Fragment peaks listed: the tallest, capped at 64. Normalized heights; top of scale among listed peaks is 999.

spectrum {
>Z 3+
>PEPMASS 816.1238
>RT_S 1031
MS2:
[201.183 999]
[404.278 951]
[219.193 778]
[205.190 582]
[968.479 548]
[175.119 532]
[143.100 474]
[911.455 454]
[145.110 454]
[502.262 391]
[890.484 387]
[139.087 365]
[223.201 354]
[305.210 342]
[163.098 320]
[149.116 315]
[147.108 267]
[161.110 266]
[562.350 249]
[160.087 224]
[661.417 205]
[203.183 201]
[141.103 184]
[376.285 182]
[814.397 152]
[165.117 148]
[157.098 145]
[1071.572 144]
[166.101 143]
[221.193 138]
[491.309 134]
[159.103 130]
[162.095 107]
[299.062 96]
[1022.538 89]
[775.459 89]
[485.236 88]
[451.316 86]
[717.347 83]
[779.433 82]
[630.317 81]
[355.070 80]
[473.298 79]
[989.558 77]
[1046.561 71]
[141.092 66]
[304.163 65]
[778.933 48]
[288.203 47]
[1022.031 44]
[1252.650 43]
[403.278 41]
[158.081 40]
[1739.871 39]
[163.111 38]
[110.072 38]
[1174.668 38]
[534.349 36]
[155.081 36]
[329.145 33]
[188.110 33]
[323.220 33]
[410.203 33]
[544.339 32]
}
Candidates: {"[iTRAQ8plex]-VSAVNDVGK[iTRAQ8plex]GPPSQPTER": "99%"}
Modifications: an iTRAQ 8-plex tag on the N-terminus and an iTRAQ 8-plex tag on K9
Molecular formula: C91[13C]14H176N30[15N]2O34
Mass error: +2.4 ppm
Share of listed intensity explained: 43%
Cleavages seen: 16 of 17
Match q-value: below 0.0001
Explained peaks: y1 = 175.12 | y2 = 304.16 | tag ion = 305.21 | internal VND = 329.15 | a1 = 376.29 | b1 = 404.28 | internal PPSQ = 410.20 | b2-H2O = 473.30 | y4-NH3 = 485.24 | b2 = 491.31 | y4 = 502.26 | a3 = 534.35 | b3-H2O = 544.34 | b3 = 562.35 | y5 = 630.32 | b4 = 661.42 | y6 = 717.35 | b5 = 775.46 | y12++ = 778.93 | y12++ isotope = 779.43 | y7 = 814.40 | b6 = 890.48 | y8 = 911.46 | y9 = 968.48 | b7 = 989.56 | y17++ = 1022.03 | y17++ isotope = 1022.54 | b8 = 1046.56

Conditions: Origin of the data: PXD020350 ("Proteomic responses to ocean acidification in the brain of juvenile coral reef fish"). The sample originates from Acanthochromis polyacanthus. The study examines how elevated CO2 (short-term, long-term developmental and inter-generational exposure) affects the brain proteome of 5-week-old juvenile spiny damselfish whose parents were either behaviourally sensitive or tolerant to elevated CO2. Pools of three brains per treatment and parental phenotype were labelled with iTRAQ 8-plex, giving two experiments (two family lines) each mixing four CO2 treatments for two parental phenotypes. Sample details: material: whole brain; time: juvenile, 5 weeks old; extract: protein, tryptic peptides, SCX fractionated; mixed channels: control and elevated CO2 (short-term, long-term, inter-generational) for sensitive and tolerant parental phenotypes. The enzyme used for digestion was trypsin. Data acquired on Q Exactive HF.